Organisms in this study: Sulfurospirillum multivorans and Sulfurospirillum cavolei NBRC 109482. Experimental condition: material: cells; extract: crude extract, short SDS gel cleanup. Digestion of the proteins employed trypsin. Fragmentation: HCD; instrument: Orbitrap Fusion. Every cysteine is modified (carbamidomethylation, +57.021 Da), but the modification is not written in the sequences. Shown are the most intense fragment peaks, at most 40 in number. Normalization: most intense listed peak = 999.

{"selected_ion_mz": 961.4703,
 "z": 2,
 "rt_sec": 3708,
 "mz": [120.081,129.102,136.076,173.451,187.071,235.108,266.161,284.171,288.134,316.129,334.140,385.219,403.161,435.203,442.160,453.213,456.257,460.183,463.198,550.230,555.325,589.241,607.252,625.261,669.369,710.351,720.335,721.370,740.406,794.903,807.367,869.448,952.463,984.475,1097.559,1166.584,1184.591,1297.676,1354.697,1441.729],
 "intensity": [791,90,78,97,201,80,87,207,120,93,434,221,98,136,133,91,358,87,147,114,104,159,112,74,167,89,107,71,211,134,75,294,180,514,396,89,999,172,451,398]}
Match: EGFFSGLSLDEANVATHK
Confidence in the match: near certain, 99%
Modified residues: none | Elemental formula: C85H128N22O29 | Matched intensity: 87% | Protein match: Modulator of drug activity B (SMUL_1411, A0AA86E2E4) | Position in protein: 138-155 | Measured neutral mass: 1920.926 Da | Order not shown by the fragments: E1-G2, H17-K18
Fragment ions: 120.081 = imm F, 129.102 = y1-H2O, 187.071 = b2, 235.108 = internal FS, 266.161 = y2-H2O, 284.171 = y2, 316.129 = b3-H2O, 334.140 = b3, 385.219 = y3, 456.257 = y4, 463.198 = b4-H2O, 550.230 = b5-H2O, 555.325 = y5, 607.252 = b6-H2O, 625.261 = b6, 669.369 = y6, 720.335 = b7-H2O, 721.370 = y14++, 740.406 = y7, 794.903 = y15++, 807.367 = b8-H2O, 869.448 = y8, 952.463 = prec-H2O++, 984.475 = y9, 1097.559 = y10, 1166.584 = y11-H2O, 1184.591 = y11, 1297.676 = y12, 1354.697 = y13, 1441.729 = y14